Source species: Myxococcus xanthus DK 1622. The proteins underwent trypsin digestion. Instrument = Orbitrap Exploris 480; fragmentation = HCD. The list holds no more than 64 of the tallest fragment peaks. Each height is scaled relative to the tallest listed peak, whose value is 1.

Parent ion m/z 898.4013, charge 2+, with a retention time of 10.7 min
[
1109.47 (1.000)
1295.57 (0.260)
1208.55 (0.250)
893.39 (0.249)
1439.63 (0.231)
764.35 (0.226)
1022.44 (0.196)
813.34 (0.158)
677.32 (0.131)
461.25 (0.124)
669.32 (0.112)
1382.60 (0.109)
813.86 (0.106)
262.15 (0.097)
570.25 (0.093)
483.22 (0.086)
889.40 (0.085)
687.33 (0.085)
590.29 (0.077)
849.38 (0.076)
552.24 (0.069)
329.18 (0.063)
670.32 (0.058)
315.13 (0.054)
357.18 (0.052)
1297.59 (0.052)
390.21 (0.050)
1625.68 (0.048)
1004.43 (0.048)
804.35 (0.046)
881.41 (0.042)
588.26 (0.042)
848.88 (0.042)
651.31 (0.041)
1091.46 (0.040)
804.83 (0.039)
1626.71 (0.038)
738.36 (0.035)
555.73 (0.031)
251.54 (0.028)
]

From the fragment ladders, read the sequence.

The precursor is at m/z 898.4013, its charge is 2+, and its neutral mass is 1794.788 Da.

y fragments, read from the C-terminus, starting with one water and one proton (19.018):
y2 262.15: +243.13 = a gap that could be D + K, or R + S
y3 390.21: +128.06 = Q
y4 461.25: +71.04 = A
y5 590.29: +129.04 = E
y6 677.32: +87.03 = S
y7 764.35: +87.03 = S
y8 893.39: +129.04 = E
y9 1022.44: +129.05 = E
y10 1109.47: +87.03 = S
y11 1208.55: +99.08 = V
y12 1295.57: +87.02 = S
y13 1382.60: +87.03 = S
y14 1439.63: +57.03 = G
y16 1625.68: +186.05 = a gap that could be A + D, or E + G
From the final y ion to the full peptide (MH+): 170.12 = a gap that could be A + V, or G + L/I

Beginning at a proton (1.007), read the b ions from the N-terminus:
b? 357.18: +356.17 = a gap, not read here
b? 588.26: +231.08 = a gap that could be A + C(+57.02)
b? 687.33: +99.07 = V

Result: [gap 170.12][gap 186.05]GSSVSEESSEAQ[gap 243.13], incomplete where a mass is shown.

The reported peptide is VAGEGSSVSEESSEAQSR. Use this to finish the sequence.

VA accounts for the 170.12 gap (calc. 170.106).
GE accounts for the 186.05 gap (calc. 186.064).
SR accounts for the 243.13 gap (calc. 243.133).
Whole peptide: calculated 1794.787 Da, measured 1794.788.

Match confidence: 99%
Assignments: y2 = 262.15 | y3 = 390.21 | y4 = 461.25 | y5 = 590.29 | y6 = 677.32 | y7 = 764.35 | y8 = 893.39 | y9 = 1022.44 | y10 = 1109.47 | y11 = 1208.55 | y12 = 1295.57 | y13 = 1382.60 | y14 = 1439.63 | y16 = 1625.68 | y16(2+) = 813.34 | y17(2+) = 848.88 | b4 = 357.18 | b7 = 588.26 | b8 = 687.33 | y9-H2O = 1004.43 | y10-H2O = 1091.46 | y16-H2O(2+) = 804.35 | y16-NH3(2+) = 804.83 | b6-H2O = 483.22 | b7-H2O = 570.25 | b8-H2O = 669.32 | a4 = 329.18 | p-H2O(2+) = 889.40 | int. AGEG = 315.13 | y17(2+) 13C = 849.38